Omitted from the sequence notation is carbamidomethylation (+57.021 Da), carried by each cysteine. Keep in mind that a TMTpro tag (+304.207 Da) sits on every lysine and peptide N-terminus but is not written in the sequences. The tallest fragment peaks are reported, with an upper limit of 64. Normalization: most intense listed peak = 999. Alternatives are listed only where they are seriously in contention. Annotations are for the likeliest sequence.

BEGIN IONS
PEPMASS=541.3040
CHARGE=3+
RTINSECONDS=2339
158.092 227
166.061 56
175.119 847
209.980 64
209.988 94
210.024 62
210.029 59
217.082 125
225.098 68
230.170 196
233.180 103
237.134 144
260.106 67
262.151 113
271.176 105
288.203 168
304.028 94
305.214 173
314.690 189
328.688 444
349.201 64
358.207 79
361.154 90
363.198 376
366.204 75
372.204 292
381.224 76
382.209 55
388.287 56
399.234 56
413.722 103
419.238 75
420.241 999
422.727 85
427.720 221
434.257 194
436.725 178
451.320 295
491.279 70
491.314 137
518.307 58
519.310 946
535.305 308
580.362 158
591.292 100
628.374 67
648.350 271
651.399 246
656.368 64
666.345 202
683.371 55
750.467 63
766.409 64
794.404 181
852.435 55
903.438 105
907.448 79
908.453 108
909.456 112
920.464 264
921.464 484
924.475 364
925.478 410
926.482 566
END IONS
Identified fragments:
  451.32 y1 +K
  580.36 y2 +E
  651.40 y3 +A
  750.47 y4 +V
  420.24 b1 +D
  519.31 b2 +V
  656.37 b3 +H
  328.69 b3++
  372.20 b4++ +S
  436.73 b5++ +E
  363.20 b4-H2O++
  427.72 b5-H2O++
  491.31 a2
  628.37 a3
  535.31 p-H2O+++
  305.21 intact tag
Proposed sequence: DVHSEVAEK
ID confidence: very strong
PTMs: only the fixed ones | Molecular formula: C58[13C]14H118N14[15N]4O23 | Monoisotopic mass: 1620.8968 Da | Error: -4.1 ppm | Explained intensity: 40% | Protein: Estradiol 17-beta-dehydrogenase 2 (Hsd17b2, Q62730) | Residues: 148-156

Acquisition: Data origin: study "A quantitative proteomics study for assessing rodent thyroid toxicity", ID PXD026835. Sample organism: Rattus norvegicus. Conditions of this sample: strain: Wistar (RjHan:WI), male; material: liver; fraction: 2. Protease: trypsin. The measurements used Q Exactive HF as the mass spectrometer and HCD for fragmentation.